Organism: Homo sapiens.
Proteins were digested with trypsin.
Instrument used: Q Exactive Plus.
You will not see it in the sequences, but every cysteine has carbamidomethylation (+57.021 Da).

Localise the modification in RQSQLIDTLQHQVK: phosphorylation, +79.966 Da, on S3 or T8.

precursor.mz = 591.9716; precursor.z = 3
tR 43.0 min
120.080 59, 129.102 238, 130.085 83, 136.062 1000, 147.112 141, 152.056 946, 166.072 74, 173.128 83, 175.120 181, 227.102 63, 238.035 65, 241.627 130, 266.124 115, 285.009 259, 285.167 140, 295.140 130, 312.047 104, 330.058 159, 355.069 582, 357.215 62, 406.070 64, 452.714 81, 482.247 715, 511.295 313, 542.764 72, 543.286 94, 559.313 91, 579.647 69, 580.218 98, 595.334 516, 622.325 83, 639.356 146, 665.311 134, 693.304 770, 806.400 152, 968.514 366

S3 is the site: RQS[+79.9663]QLIDTLQHQVK. Modification at S3 explains b5 at 693.304, b6 at 806.400 and y8 at 968.514; modification at T8 does not.

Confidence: 0.99
Peak labels:
  129.10 y1-H2O
  130.09 y1-NH3
  147.11 y1
  241.63 b4-H3PO4++
  266.12 QH internal
  285.17 b2
  357.22 y3-NH3
  482.25 b4-H3PO4
  511.30 y4
  559.31 p-H3PO4+++
  580.22 b4
  595.33 b5-H3PO4
  622.33 y5-NH3
  639.36 y5
  665.31 a5
  693.30 b5
  806.40 b6
  968.51 y8